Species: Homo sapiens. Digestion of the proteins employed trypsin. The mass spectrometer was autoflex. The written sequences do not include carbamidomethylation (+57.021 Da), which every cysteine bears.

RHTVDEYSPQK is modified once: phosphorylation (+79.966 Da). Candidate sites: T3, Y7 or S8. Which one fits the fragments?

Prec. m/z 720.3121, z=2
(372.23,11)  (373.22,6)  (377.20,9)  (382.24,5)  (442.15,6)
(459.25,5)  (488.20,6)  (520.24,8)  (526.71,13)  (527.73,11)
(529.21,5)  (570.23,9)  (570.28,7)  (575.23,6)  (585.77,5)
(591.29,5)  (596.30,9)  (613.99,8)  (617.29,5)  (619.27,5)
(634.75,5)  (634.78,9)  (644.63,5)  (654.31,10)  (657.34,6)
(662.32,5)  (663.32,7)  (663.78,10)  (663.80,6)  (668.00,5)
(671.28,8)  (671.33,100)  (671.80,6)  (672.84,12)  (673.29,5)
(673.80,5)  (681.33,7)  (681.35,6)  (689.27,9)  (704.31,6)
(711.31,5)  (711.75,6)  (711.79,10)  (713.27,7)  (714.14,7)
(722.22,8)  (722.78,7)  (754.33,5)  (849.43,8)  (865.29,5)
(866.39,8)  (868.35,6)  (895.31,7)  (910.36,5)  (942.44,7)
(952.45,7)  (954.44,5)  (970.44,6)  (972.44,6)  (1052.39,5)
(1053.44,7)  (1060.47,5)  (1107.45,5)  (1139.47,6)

Judged by b5 at 689.27 and y7 at 866.39, the fit is to T3 and not to Y7. y4 at 459.25, b5 at 689.27 and y7 at 866.39: consistent with T3, not with S8. The site is T3, that is, RHT(ph)VDEYSPQK.

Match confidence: confident
Matched peaks: b3-H3PO4 377.20, y4 459.25, b5-H3PO4 591.29, b5-H2O 671.28, precursor-H3PO4 2+ 671.33, b5 689.27, precursor-H2O 2+ 711.31, precursor-NH3 2+ 711.79, y7 866.39, b8-H3PO4 970.44